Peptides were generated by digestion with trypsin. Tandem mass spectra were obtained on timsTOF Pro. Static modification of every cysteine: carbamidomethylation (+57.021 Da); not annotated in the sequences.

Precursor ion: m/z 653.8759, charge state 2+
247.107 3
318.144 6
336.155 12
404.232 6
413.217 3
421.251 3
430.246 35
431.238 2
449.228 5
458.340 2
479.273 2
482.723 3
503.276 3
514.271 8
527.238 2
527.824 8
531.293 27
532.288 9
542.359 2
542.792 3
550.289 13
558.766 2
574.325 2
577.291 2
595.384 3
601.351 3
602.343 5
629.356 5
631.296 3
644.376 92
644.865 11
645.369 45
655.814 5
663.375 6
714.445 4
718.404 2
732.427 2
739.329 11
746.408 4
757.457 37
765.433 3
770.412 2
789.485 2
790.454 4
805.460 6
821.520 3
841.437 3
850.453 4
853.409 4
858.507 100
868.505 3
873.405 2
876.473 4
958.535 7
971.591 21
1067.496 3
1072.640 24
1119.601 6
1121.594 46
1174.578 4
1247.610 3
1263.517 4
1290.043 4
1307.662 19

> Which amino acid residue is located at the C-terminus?
Arginine, i.e. R.

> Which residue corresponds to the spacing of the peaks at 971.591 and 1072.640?
The residue mass of threonine (T) is 101.048, which matches the gap of 101.049.

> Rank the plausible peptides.
AYTITLLTPGTR (0.99)

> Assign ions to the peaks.
318.144  b_3-H2O
336.155  b_3
413.217  y_4-NH3
430.246  y_4
514.271  y_5-NH3
527.824  y_10-H2O²⁺
531.293  y_5
550.289  b_5
644.376  y_6
644.865  p-H2O²⁺
645.369  p-NH3²⁺
663.375  b_6
757.457  y_7
858.507  y_8
971.591  y_9
1072.640  y_10

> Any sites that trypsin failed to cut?
None.

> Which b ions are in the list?
b3, b5 and b6.

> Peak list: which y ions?
y4, y5, y6, y7, y8, y9 and y10.

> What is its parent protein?
Titin (AM587_10015213, A0A0W8D4M7), residues 7197 to 7208 (other genes whose proteins hold it: 4).